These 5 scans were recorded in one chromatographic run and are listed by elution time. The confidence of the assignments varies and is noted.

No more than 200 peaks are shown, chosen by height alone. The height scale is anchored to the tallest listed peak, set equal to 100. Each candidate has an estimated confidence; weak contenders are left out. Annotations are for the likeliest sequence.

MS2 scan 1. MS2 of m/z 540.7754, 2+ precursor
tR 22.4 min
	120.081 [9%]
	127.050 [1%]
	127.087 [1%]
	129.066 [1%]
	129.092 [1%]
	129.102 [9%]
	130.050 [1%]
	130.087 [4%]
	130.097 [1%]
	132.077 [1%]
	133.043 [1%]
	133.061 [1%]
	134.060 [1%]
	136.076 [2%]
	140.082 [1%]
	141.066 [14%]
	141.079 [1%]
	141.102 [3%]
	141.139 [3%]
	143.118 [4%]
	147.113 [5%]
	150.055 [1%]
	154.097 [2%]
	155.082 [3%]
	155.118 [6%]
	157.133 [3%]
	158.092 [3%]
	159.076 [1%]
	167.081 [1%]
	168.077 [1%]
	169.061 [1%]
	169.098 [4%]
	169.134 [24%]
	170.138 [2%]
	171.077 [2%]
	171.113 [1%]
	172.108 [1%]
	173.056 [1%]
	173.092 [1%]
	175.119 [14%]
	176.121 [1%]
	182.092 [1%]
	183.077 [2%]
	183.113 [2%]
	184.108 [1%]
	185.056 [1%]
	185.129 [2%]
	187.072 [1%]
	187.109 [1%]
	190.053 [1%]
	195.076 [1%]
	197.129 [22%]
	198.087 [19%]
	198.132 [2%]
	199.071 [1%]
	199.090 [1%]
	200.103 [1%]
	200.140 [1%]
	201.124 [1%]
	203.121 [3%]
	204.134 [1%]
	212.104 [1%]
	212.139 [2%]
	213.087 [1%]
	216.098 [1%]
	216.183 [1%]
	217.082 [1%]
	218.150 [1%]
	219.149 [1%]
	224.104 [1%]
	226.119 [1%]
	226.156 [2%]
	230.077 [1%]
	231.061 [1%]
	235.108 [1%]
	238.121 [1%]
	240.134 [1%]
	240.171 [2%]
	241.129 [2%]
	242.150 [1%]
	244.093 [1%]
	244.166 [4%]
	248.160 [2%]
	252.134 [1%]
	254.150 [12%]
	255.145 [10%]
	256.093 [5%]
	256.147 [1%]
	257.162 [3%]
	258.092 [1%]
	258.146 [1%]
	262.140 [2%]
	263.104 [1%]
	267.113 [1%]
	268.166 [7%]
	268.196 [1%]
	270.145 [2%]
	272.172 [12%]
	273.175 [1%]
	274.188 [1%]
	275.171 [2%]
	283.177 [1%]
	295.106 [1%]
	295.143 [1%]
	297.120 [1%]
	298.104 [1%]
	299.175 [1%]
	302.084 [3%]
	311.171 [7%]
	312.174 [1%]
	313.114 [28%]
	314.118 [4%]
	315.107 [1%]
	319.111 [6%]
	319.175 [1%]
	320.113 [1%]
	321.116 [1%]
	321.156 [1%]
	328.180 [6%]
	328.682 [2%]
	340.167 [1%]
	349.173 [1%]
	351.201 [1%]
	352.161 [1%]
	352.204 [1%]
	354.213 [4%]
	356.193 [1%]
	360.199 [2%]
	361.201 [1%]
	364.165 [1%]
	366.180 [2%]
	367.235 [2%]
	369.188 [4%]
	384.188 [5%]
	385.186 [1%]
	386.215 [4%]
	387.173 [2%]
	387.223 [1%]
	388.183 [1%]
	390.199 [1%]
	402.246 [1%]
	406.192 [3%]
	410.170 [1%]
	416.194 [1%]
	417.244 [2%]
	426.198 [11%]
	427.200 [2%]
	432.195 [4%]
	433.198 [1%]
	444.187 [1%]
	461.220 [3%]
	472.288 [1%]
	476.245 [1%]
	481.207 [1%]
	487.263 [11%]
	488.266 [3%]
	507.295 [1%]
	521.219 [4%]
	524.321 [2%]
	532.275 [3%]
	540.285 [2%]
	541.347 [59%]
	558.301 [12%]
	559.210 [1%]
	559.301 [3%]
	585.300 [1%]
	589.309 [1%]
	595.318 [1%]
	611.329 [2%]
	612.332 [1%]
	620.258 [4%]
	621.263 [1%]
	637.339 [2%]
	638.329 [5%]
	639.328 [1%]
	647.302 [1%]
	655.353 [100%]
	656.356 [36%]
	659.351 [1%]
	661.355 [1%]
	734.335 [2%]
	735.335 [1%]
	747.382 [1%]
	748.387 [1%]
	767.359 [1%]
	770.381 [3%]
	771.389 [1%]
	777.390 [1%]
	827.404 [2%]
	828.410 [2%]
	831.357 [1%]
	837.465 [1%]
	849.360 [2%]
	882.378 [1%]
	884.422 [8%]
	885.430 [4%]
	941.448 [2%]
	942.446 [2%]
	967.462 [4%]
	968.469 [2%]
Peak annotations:
175.119,y1 +R
272.172,y2 +P
386.215,y3 +N
487.263,y4 +T
558.301,y5 +A
655.353,y6 +P
328.180,y6^2
770.381,y7 +D
827.404,y8 +G
884.422,y9 +G
941.448,y10 +G
197.129,b2 +(+26.02)-LG
254.150,b3 +G
311.171,b4 +G
426.198,b5 +D
158.092,y1-NH3
255.145,y2-NH3
369.188,y3-NH3
637.339,y6-H2O
638.329,y6-NH3
319.175,y6-H2O^2
169.134,a2
226.156,a3
283.177,a4
141.102,PA-CO internal
155.082,AT-H2O internal
169.098,PA internal
173.056,GD internal
173.092,AT internal
184.108,NP-CO internal
198.087,TN-H2O internal
212.104,NP internal
213.087,DP internal
216.098,TN internal
230.077,GGD internal
252.134,PAT-H2O internal
270.145,PAT internal
384.188,PATN internal
170.138,a2 M+1
176.121,y1 M+1
198.132,b2 M+1
199.090,TN-H2O internal M+1
256.147,y2-NH3 M+1
273.175,y2 M+1
312.174,b4 M+1
328.682,y6^2 M+1
387.223,y3 M+1
427.200,b5 M+1
488.266,y4 M+1
559.301,y5 M+1
639.328,y6-NH3 M+1
656.356,y6 M+1
771.389,y7 M+1
828.410,y8 M+1
885.430,y9 M+1
942.446,y10 M+1
Ranking: {"(+26.02)-LGGGDPATNPR": "90%"}
Protein's organism: Proteus mirabilis

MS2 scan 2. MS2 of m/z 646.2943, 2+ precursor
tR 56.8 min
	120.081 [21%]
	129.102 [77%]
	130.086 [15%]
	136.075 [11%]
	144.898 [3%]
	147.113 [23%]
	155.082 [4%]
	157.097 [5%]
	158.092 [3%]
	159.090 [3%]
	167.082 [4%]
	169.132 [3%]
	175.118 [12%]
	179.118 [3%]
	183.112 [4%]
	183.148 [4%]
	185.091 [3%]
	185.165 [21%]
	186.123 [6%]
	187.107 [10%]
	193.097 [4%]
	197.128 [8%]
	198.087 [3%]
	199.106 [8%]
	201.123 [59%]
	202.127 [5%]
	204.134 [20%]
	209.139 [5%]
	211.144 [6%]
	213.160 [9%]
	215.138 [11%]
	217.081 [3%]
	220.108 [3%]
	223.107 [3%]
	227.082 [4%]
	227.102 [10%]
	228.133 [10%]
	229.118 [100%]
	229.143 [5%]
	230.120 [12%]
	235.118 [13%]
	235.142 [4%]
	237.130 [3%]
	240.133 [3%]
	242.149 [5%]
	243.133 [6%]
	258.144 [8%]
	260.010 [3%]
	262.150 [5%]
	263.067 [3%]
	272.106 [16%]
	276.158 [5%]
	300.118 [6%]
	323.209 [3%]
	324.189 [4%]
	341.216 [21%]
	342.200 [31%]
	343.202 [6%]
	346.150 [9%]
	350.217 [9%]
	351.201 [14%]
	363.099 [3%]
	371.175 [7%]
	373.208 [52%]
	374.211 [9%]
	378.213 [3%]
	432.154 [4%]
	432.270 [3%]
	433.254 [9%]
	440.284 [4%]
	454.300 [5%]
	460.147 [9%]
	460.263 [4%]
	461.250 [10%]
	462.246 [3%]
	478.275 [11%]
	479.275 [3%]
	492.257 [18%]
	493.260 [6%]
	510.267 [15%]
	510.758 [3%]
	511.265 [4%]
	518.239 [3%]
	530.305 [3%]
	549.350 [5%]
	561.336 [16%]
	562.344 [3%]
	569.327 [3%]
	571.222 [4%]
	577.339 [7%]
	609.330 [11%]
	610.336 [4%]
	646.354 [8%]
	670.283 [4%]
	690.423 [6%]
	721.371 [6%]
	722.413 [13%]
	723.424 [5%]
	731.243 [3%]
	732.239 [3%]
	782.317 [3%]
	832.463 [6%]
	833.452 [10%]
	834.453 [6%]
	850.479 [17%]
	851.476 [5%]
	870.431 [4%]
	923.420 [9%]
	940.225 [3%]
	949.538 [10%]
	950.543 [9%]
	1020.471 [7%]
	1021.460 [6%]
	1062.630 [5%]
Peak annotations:
147.113,y1 +K
204.134,y2 +G
351.201,y3 +F
561.336,y5 +PL
721.371,y6 +C(+57.02)
923.420,y8 +SD
1020.471,y9 +P
272.106,b2 +C(+39.99)K
571.222,b5 +PSD
731.243,b6 +C(+57.02)
129.102,y1-H2O
130.086,y1-NH3
186.123,y2-H2O
187.107,y2-NH3
120.081,Imm-F
562.344,y5 M+1
Ranking: {"C(+39.99)KPSDC(+57.02)PLFGK": "75%", "another sequence or form": "25%"}

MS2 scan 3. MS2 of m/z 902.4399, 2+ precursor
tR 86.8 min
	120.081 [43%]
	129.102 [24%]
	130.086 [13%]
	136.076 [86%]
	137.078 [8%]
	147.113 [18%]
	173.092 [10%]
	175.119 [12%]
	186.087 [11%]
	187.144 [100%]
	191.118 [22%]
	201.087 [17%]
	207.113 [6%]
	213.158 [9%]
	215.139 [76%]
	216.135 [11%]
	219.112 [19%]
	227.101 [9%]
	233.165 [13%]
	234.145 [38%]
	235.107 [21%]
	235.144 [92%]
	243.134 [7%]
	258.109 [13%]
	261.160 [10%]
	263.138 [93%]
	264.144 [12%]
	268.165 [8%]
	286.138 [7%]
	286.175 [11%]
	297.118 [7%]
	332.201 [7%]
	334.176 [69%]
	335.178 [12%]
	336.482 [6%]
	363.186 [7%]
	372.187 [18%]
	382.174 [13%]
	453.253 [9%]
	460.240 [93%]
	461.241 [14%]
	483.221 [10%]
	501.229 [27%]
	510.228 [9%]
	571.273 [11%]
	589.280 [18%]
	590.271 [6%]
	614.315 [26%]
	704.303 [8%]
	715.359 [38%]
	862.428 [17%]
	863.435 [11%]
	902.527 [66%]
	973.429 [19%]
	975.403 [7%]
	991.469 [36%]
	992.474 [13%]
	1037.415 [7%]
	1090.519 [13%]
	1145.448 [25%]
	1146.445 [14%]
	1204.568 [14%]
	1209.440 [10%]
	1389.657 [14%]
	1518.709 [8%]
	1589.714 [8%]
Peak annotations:
147.113,y1 +K
372.187,y4 +N(-17.03)GA
501.229,y5 +E
614.315,y6 +I
715.359,y7 +T
862.428,y8 +F
991.469,y9 +E
1204.568,y11 +NV
1389.657,y13 +GQ
1518.709,y14 +E
215.139,b2 +TL
286.175,b3 +A
129.102,y1-H2O
130.086,y1-NH3
483.221,y5-H2O
268.165,b3-H2O
187.144,a2
258.109,AEG internal
120.081,Imm-F
863.435,y8 M+1
992.474,y9 M+1
Ranking: {"TLAEGQNVEFTIEN(-17.03)GAK": "70%", "another sequence or form": "30%"}

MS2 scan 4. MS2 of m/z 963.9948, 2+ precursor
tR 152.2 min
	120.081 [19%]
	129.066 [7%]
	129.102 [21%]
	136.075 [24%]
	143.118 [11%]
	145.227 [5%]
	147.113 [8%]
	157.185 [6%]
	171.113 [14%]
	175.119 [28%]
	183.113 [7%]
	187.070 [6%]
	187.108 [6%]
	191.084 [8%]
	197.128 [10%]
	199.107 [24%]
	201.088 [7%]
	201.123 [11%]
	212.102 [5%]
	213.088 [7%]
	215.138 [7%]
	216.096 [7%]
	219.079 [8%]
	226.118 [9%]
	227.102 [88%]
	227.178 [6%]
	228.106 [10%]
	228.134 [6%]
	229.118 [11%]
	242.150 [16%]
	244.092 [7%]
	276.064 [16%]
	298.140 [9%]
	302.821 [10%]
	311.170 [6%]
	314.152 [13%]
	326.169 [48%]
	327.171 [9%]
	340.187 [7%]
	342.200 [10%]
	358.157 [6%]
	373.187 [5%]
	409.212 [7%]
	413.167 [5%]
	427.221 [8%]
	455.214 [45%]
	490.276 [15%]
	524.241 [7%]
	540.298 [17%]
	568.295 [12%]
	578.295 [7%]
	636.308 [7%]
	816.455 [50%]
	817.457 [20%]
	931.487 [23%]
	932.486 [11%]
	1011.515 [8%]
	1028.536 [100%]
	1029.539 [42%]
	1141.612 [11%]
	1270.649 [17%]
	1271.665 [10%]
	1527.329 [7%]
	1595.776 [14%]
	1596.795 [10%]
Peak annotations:
175.119,y1 +R
816.455,y7
931.487,y8 +N(+0.98)
1028.536,y9 +P
1141.612,y10 +L
1270.649,y11 +E
219.079,b2 +MS
373.187,y3-NH3
1011.515,y9-NH3
314.152,b3-H2O
191.084,a2
326.169,PEV internal
340.187,IPE internal
342.200,VEL internal
358.157,EVE internal
413.167,PN(+0.98)AE internal
427.221,SIPE internal
455.214,PEVE internal
568.295,PEVEL internal
327.171,PEV internal M+1
817.457,y7 M+1
932.486,y8 M+1
1029.539,y9 M+1
Ranking: {"MSIPEVELPN(+0.98)AELISQR": "90%"}
Elemental formula: C83H139N21O29S | Protein's organism: Proteus mirabilis

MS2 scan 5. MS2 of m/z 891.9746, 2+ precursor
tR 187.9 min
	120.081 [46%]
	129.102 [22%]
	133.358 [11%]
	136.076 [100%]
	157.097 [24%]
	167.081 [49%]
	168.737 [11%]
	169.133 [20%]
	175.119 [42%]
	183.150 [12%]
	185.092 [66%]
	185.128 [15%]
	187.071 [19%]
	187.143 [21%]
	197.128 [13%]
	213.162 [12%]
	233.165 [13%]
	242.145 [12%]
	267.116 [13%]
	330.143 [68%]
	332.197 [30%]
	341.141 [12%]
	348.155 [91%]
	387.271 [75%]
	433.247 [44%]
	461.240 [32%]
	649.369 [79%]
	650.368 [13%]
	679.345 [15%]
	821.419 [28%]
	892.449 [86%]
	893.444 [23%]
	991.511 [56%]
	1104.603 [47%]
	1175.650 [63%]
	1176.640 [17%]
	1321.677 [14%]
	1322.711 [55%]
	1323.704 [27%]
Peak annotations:
175.119,y1 +R
387.271,y3 +VL
649.369,y5 +FD
821.419,y7 +GD
991.511,y9 +VA
1104.603,y10 +L
1175.650,y11 +A
1322.711,y12 +F
185.092,b2 +PS
348.155,b3 +Y
461.240,b4 +L
679.345,b6 +FA
167.081,b2-H2O
330.143,b3-H2O
157.097,a2
433.247,a4
185.128,AL internal
213.162,LV internal
332.197,LFA internal
120.081,Imm-F
136.076,Imm-Y
650.368,y5 M+1
1323.704,y12 M+1
Ranking: {"PSYLFALVAGDFDVLR": "99%"}
Elemental formula: C85H127N19O23 | Protein's organism: Proteus mirabilis

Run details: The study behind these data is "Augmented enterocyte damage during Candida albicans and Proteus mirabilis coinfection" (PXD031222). Species listed for the study: Candida albicans and Proteus mirabilis HI4320. Experimental condition: strain: HI4320; medium: KBM cell culture medium; treatment: none (unconditioned medium); time: 5 h. The proteins underwent trypsin digestion. Acquisition was done on Q Exactive HF.